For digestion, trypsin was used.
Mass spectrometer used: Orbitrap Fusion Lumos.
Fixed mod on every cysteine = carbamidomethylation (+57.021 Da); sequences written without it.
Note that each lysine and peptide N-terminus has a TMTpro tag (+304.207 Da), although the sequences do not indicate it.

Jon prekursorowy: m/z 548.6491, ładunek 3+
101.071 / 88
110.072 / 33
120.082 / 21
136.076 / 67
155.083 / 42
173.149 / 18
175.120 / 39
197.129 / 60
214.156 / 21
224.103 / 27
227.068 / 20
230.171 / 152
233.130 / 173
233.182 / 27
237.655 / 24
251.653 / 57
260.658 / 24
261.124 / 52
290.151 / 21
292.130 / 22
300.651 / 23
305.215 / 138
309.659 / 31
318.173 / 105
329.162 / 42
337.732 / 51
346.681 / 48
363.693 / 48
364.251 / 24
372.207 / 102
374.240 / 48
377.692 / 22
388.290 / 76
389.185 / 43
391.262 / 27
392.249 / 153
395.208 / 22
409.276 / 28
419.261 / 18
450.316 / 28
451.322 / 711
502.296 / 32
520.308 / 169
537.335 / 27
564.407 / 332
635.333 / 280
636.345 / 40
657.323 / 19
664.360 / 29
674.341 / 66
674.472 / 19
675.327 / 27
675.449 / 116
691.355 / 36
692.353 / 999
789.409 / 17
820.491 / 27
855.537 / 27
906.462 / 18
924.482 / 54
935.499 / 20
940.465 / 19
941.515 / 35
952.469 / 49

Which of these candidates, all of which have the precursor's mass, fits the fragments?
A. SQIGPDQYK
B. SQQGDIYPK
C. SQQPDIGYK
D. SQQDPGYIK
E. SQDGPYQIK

The answer is SQDGPYQIK, option E. Matched ions (b and y): 3 for A, 3 for B, 3 for C, 4 for D and 9 for E.

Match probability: 99%
Fragment matches: 451.322: y_1 +K, 564.407: y_2 +I, 855.537: y_4 +YQ, 392.249: b_1 +S, 520.308: b_2 +Q, 635.333: b_3 +D, 692.353: b_4 +G, 789.409: b_5 +P, 952.469: b_6 +Y, 502.296: b_2-18, 674.341: b_4-18, 675.327: b_4-17, 364.251: a_1, 664.360: a_4, 924.482: a_6, 155.083: internal GP, 233.130: internal PY-28, 261.124: internal PY, 292.130: internal YQ, 389.185: internal PYQ, 101.071: Q immonium, 136.076: Y immonium, 305.215: intact tag